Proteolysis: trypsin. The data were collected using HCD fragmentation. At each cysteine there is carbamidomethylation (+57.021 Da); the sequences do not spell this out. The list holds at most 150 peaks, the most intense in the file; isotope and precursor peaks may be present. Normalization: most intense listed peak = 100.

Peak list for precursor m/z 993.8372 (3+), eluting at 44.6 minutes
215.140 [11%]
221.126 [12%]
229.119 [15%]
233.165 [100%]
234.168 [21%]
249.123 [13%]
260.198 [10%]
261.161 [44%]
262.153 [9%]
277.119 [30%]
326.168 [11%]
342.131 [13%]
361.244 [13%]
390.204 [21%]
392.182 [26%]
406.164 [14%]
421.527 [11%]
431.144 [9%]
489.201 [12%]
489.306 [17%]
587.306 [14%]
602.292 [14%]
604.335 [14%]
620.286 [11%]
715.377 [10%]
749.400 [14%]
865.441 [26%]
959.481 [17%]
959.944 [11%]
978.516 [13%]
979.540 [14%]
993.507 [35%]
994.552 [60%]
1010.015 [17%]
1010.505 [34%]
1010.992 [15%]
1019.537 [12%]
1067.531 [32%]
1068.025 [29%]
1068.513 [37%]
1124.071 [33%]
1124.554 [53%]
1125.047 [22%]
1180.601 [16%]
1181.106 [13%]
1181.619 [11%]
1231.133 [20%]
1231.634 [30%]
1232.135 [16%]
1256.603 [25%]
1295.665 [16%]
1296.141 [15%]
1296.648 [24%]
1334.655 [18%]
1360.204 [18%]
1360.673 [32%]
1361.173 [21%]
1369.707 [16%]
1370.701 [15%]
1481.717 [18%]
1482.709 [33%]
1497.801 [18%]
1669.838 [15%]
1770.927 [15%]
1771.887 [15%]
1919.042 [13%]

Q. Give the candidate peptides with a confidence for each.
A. IFEETLIDTFTGDKLDYLNFDQTIK (99%)

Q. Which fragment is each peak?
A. a2 233.165 | y9-NH3 1124.554 | b2 261.161 | y19 2+ 1124.071 | b13 1482.709 | y18 2+ 1067.531 | b23 2+ 1360.673 | y21 2+ 13C 1231.634 | internal-FE 277.119 | y18 2+ 13C 1068.025 | y7 865.441 | internal-LDY 392.182 | y10 1256.603 | a2 13C 234.168 | b3 390.204 | b23 2+ 13C 1361.173 | y21 2+ 1231.133 | y12 1497.801 | y4 489.306 | y16 2+ 959.481 | y17 2+ 1010.015 | y22 2+ 1295.665 | y11 1369.707 | y20 2+ 1180.601 | y21 2+ 13C2 1232.135 | internal-ID 229.119 | y14 1669.838 | y11 13C 1370.701 | y15 1770.927 | y5-NH3 587.306 | internal-FEE 406.164 | y5 604.335 | y12 2+ 749.400 | b5-H2O 602.292 | y8 978.516 | y3 361.244 | y20 2+ 13C 1181.106 | internal-TF 249.123 | internal-TL 215.140 | b5 620.286 | y2 260.198 | b6-H2O 715.377